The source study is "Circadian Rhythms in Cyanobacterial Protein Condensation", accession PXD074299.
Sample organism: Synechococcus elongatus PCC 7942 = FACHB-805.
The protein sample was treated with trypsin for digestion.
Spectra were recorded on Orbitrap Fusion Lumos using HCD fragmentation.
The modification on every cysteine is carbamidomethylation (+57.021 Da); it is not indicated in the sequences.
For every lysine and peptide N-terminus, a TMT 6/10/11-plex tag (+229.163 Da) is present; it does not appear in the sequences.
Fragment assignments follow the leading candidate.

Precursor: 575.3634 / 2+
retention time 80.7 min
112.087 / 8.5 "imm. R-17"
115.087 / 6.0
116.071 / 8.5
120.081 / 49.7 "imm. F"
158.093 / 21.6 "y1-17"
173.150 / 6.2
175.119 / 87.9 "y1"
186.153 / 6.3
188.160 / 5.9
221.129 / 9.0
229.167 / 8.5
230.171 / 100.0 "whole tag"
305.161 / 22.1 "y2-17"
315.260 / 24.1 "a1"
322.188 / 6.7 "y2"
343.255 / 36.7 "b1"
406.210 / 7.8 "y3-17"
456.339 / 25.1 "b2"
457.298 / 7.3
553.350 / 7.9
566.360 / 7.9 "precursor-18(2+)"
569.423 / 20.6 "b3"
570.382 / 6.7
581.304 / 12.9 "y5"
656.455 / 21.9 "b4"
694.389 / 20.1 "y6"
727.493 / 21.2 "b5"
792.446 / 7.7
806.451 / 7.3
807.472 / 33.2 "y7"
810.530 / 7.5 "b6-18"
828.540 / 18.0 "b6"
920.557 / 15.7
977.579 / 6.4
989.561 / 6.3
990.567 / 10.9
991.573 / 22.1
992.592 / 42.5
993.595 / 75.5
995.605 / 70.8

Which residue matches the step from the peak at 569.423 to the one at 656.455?
Observed 87.032, residue mass 87.032, matched to serine (S).

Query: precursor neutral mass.
1148.712 Da, where the mass equals 2 times (m/z − 1.00728).

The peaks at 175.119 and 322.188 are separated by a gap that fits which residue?
The residue matching the gap of 147.069 is phenylalanine (F), residue mass 147.068.

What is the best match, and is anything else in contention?
  LLLSATFR [0.99]

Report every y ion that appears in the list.
y1, y2, y5, y6 and y7.